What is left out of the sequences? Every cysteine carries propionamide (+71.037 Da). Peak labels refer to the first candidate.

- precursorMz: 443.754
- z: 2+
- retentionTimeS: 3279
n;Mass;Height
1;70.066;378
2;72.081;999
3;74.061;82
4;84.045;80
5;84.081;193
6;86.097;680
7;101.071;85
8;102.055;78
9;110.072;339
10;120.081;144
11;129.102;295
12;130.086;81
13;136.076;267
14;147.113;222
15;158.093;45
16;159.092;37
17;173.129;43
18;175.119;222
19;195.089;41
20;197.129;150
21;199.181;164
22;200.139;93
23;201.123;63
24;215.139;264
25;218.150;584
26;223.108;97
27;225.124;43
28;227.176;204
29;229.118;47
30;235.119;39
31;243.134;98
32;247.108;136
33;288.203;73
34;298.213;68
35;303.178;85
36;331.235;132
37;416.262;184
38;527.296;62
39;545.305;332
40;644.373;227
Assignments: 72.081 [V immonium] | 84.045 [E-H2O immonium] | 86.097 [L/I immonium] | 101.071 [Q immonium] | 102.055 [a1] | 158.093 [y1-NH3] | 175.119 [y1] | 201.123 [int VE-CO] | 215.139 [a2] | 225.124 [b2-H2O] | 229.118 [int VE] | 243.134 [b2] | 288.203 [y2] | 416.262 [y3] | 527.296 [y4-H2O] | 545.305 [y4] | 644.373 [y5]
Peptide candidates:
1. ELVEQLR: confident, 98%
Chemical formula: C38H67N11O13
Monoisotopic mass: 885.4920 Da
From protein: Leucine-rich repeat and calponin homology domain-containing protein 1 (LRCH1, Q9Y2L9)
Protein's organism: Homo sapiens
Order not shown by the fragments: E1-L2

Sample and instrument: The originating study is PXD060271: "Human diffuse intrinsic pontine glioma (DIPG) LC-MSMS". Organism of origin: Homo sapiens. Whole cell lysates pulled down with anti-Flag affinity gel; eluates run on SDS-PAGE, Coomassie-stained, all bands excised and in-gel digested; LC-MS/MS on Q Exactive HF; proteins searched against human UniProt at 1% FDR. Digest: trypsin. Acquisition: HCD on Q Exactive HF.